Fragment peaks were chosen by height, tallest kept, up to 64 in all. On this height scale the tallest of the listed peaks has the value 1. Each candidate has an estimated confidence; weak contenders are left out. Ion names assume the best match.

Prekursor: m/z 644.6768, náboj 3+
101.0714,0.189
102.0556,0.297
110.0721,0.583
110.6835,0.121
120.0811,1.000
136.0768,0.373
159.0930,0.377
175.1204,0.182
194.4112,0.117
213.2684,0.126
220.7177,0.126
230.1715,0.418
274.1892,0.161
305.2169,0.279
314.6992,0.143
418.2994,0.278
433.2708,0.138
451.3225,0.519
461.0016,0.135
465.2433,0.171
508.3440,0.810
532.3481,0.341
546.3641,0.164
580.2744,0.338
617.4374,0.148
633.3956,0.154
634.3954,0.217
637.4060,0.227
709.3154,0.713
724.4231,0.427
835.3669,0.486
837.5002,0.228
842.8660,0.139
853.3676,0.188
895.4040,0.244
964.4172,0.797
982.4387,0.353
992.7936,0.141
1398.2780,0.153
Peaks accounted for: 451.32: y1, 508.34: y2, 724.42: y4, 837.50: y5, 465.24: b1, 580.27: b2, 709.32: b3, 895.40: b4, 982.44: b5, 964.42: b5-H2O, 102.06: E immonium, 159.09: W immonium, 305.22: cleaved tag
Peptide call: [+304.2071]-C[+57.0215]DEWSIISEGK[+304.2071], probability 0.99
Mods: a TMTpro tag on the N-terminus, carbamidomethylation on C1 and a TMTpro tag on K11; Molecular formula: C72[13C]14H136N16[15N]4O27S; Explained intensity: 46%; Bond coverage: 9 of 10; Neutral mass: 1931.009 Da

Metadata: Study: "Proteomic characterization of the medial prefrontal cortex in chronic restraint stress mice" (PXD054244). Biological source: Mus musculus. Sample details: material: medial prefrontal cortex. Digestion protease: trypsin. Analysis was carried out on Orbitrap Fusion Lumos.